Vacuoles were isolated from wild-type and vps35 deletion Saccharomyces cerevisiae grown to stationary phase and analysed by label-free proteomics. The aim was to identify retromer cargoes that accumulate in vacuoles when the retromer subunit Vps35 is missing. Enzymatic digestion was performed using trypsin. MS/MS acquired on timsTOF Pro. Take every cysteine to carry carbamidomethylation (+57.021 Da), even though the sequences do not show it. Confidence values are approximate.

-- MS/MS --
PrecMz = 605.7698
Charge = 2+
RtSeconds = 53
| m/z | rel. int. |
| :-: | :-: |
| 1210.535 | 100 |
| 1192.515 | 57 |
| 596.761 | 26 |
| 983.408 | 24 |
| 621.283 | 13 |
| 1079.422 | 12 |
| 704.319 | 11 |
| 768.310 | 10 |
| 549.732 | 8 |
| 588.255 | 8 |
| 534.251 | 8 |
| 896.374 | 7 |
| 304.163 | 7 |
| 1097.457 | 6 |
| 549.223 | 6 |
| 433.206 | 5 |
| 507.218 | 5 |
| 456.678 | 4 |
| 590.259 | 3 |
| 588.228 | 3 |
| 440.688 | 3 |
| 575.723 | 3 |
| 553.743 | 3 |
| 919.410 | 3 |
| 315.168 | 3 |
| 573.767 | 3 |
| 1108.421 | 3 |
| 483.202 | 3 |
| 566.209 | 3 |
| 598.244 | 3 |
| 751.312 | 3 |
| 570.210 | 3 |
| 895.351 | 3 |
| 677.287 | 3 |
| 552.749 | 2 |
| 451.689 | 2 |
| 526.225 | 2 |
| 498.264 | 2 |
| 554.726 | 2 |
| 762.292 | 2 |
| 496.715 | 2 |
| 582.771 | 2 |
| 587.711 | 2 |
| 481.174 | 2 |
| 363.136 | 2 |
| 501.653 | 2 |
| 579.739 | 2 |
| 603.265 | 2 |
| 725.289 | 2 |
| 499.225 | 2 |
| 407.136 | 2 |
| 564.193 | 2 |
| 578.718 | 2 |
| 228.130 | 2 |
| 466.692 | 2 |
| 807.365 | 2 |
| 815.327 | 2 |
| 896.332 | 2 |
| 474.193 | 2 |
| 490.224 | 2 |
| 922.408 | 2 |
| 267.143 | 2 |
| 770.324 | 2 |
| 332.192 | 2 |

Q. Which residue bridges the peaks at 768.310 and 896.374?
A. gap=128.064; residue=glutamine (Q); residue mass=128.059

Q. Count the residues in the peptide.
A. 10 residues.

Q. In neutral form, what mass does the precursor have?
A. The expression (m/z − 1.00728) × 2 evaluates to 1209.525 Da.

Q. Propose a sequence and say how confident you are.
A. LNSQM(ox)STEER, probability 99%

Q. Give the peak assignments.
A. 1210.535 = p, 596.761 = p-18^2, 983.408 = y8, 621.283 = y5, 1079.422 = y9-18, 704.319 = y6-64, 768.310 = y6, 534.251 = y4, 896.374 = y7, 304.163 = y2, 1097.457 = y9, 549.223 = y9^2, 433.206 = y3, 590.259 = b5, 919.410 = y8-64, 315.168 = b3, 483.202 = y8-18^2, 677.287 = b6, 603.265 = y5-18, 228.130 = b2

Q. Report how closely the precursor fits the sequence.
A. Calculation gives m/z 605.7721, hence an error of -3.7 ppm.

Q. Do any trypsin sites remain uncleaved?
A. Zero missed sites.

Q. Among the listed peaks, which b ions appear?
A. b2, b3, b5 and b6.